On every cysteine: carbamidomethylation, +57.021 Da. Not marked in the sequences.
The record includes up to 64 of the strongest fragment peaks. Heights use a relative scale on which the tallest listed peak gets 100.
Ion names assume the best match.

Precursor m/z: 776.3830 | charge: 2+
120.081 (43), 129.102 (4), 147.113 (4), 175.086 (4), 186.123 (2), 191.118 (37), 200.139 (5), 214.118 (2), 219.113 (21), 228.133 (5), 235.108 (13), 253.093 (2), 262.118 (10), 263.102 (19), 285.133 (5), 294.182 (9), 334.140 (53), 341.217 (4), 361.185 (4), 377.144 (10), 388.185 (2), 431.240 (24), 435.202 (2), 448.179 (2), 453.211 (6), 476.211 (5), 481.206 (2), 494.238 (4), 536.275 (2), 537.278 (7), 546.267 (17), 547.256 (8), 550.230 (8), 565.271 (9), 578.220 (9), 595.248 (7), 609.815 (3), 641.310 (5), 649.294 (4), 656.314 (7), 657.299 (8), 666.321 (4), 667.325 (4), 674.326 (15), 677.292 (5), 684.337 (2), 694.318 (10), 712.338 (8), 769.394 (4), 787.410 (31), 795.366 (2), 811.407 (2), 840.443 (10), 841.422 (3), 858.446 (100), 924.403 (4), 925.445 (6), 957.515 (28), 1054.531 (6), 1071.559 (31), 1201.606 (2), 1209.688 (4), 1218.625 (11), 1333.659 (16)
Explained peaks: y1 +K = 147.113, y2 +F = 294.182, y3 +H = 431.240, y4 +D = 546.267, y5 +Q = 674.326, y6 +L = 787.410, y7 +A = 858.446, y8 +V = 957.515, y9 +N = 1071.559, y10 +F = 1218.625, y10^2 = 609.815, y11 +D = 1333.659, y11^2 = 667.325, b2 +AF = 219.113, b3 +D = 334.140, b4 +F = 481.206, b5 +N = 595.248, b6 +V = 694.318, y1-18 = 129.102, y5-18 = 656.314, y5-17 = 657.299, y6-18 = 769.394, y7-18 = 840.443, y7-17 = 841.422, y9-17 = 1054.531, y10-17 = 1201.606, b5-17 = 578.220, b6-17 = 677.292, a2 = 191.118, a4 = 453.211, a6 = 666.321, int NV-28 = 186.123, int NV = 214.118, int FD-28 = 235.108, int DH = 253.093, int FN = 262.118, int FD = 263.102, int HF = 285.133, int FNV = 361.185, int DFN = 377.144, int DFNV = 476.211, int LQDH = 494.238, imm. F = 120.081
Potential peptides:
1. AFDFNVALQDHFK 99%
Molecular formula: C73H102N18O20
Calculated monoisotopic mass: 1550.7518 Da
Precursor error: -0.2 ppm
Backbone bonds with an ion: 11 of 12
Source protein: Adaptin ear-binding coat-associated protein 2 (NECAP2, Q9NVZ3)
Protein's organism: Homo sapiens
Precursor neutral mass: 1550.751 Da
Stretches of unproven order: A1-F2

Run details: The sample derives from Homo sapiens. Tandem mass spectra were obtained by HCD.